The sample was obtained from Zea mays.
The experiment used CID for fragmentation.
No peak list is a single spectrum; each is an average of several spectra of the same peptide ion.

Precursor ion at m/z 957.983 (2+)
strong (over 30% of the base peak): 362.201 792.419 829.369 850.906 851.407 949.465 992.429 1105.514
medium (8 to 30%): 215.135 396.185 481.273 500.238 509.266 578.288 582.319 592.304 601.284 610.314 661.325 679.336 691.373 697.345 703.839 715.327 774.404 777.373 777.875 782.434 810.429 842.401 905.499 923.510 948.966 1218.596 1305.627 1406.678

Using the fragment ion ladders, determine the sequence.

The precursor at m/z 957.983 with charge 2+ has a neutral mass of 1913.951 Da.

y series, reading in from the C-terminus, initial value water plus a proton (19.018):
y? 500.238: +481.220 = an unassigned stretch
y? 601.284: +101.046 = T
y? 715.327: +114.043 = N
y? 829.369: +114.042 = N
y? 992.429: +163.060 = Y
y? 1105.514: +113.085 = L/I
y? 1218.596: +113.082 = L/I
y? 1305.627: +87.031 = S
y? 1406.678: +101.051 = T
Step from the final y ion to the whole peptide (MH+): 508.28 = an unassigned stretch

Reading from the N-terminal end, the b series starts at a proton (1.007):
b2 215.135: +214.128 = maybe L/I + T; order not shown
b3 362.201: +147.066 = F
b4 509.266: +147.065 = F
b5 610.314: +101.048 = T
b6 697.345: +87.031 = S
b7 810.429: +113.084 = L/I
b8 923.510: +113.081 = L/I

What the steps support is [gap 214.128]FFTSLLYNNT[gap 481.220]; they leave the rest open. Read L as L or I.

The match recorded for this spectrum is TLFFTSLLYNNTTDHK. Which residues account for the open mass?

214.128 Da is TL, whose residues add up to 214.132.
481.220 Da is TDHK, whose residues add up to 481.228.
Total: 1913.952 Da calculated, 1913.951 Da from the precursor.

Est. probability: 0.99
Labelled peaks: b2 215.135; b3 362.201; int. FFT 396.185; a4 481.273; y4 500.238; b4 509.266; a5 582.319; b5-H2O 592.304; y5 601.284; b5 610.314; b6-H2O 679.336; b6 697.345; y12²⁺ 703.839; y6 715.327; y13²⁺ 777.373; y13²⁺ isotope 777.875; a7 782.434; b7-H2O 792.419; b7 810.429; y7 829.369; y14²⁺ 850.906; y14²⁺ isotope 851.407; b8-H2O 905.499; b8 923.510; precursor-H2O²⁺ 948.966; precursor-NH3²⁺ 949.465; y8 992.429; y9 1105.514; y10 1218.596; y11 1305.627; y12 1406.678